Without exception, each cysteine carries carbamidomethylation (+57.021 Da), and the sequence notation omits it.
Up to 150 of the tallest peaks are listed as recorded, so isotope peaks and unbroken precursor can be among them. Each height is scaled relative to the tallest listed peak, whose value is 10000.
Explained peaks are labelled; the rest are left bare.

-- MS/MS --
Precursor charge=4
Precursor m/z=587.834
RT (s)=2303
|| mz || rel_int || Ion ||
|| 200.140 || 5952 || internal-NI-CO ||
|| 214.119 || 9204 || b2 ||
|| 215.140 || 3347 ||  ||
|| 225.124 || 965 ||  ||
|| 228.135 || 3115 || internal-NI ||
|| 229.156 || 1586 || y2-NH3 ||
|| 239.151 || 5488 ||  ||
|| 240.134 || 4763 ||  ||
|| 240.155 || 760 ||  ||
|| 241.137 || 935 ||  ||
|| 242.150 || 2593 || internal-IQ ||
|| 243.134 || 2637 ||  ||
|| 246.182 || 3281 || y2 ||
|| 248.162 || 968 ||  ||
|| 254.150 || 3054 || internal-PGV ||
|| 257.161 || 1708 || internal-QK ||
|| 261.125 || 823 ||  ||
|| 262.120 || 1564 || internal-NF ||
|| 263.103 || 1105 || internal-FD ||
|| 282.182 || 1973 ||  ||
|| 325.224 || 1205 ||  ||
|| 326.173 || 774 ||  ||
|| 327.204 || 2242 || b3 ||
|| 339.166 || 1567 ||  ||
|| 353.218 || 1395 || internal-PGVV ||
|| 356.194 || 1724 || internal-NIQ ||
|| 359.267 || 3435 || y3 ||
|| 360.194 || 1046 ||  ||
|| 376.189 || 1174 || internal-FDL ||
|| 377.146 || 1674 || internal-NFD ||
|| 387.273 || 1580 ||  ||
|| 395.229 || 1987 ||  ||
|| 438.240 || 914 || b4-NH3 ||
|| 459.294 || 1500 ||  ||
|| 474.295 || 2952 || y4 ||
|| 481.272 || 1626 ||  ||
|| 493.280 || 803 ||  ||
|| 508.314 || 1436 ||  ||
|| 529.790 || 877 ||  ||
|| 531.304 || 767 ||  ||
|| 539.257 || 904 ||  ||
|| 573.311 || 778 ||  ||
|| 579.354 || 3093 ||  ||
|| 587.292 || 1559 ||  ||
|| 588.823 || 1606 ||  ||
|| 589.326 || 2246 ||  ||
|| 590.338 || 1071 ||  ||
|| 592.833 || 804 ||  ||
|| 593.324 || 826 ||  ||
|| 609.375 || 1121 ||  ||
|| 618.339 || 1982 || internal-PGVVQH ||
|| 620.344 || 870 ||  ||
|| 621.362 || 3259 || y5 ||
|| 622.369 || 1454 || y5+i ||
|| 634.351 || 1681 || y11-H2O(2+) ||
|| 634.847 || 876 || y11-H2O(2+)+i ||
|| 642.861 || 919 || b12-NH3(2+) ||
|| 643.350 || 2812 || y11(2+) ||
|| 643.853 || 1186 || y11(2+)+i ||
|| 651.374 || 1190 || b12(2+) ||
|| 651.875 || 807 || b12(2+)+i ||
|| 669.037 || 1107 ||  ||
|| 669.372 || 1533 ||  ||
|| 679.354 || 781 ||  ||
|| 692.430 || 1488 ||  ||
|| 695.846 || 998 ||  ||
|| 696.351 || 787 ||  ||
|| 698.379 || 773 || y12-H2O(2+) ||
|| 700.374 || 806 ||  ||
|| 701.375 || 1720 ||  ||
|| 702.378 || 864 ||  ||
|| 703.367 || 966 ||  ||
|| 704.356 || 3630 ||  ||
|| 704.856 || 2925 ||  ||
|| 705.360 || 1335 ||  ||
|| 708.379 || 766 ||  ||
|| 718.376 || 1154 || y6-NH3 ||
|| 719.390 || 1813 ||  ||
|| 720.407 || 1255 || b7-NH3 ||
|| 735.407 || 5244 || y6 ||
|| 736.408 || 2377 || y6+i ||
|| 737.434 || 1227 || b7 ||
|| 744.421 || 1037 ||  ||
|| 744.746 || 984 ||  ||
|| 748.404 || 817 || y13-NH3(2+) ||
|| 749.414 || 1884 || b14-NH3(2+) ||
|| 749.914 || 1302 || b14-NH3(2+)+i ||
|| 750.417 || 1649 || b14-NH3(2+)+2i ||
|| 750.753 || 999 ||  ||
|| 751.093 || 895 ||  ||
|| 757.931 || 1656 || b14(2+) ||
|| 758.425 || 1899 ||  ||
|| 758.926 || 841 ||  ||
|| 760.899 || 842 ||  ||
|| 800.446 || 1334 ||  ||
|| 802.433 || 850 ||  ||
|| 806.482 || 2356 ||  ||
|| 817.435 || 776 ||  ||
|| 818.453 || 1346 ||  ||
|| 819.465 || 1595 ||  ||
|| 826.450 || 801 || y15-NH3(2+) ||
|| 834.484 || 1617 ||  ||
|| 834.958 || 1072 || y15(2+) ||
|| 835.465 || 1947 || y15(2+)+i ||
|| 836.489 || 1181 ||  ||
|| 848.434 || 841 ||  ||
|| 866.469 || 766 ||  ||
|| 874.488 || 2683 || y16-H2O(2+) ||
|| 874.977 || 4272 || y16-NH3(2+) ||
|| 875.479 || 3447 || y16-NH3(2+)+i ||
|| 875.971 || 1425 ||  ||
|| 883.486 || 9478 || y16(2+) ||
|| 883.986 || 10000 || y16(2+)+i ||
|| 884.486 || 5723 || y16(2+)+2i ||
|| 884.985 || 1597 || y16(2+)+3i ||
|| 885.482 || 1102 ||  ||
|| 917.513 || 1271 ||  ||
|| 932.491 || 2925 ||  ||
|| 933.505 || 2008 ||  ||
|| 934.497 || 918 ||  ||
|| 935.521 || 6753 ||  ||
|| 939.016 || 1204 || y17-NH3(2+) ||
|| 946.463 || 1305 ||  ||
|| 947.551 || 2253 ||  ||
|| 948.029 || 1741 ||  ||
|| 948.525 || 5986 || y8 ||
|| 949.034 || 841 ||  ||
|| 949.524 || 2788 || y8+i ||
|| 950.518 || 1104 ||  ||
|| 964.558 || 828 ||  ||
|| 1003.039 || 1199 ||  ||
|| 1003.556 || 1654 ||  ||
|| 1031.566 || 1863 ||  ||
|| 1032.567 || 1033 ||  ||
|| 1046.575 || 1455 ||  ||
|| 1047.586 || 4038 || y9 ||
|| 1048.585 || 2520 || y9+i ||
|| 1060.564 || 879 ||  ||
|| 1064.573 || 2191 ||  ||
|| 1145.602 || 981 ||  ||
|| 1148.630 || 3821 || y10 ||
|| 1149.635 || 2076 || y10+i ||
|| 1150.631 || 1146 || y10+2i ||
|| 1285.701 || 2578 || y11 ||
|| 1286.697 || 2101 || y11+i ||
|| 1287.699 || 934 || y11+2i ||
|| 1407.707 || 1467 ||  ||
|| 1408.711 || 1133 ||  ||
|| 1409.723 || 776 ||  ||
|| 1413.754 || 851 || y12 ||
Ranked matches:
#1 VNIQKPGVVQHTVNVNFDLVK, confident, 99%
Elemental formula: C106H174N30O30; Calculated monoisotopic mass: 2347.3012 Da; Intensity explained: 54%; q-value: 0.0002; Precursor neutral mass: 2347.307 Da

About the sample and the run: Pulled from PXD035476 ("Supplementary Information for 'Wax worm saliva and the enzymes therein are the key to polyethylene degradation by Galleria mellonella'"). The sample originates from Galleria mellonella. Saliva diluted in Tris-Cl/NaCl/DTT/glycerol buffer; tryptic peptides separated on Easy-nLC 1000 with PepMap C18 (15 cm), 60 min gradient; Q Exactive HF, data-dependent top-15 HCD, positive mode; Sequest/Proteome Discoverer search. Sample details: material: saliva; time: larva; medium: beeswax. The protein sample was treated with trypsin for digestion. Data acquired on Q Exactive HF.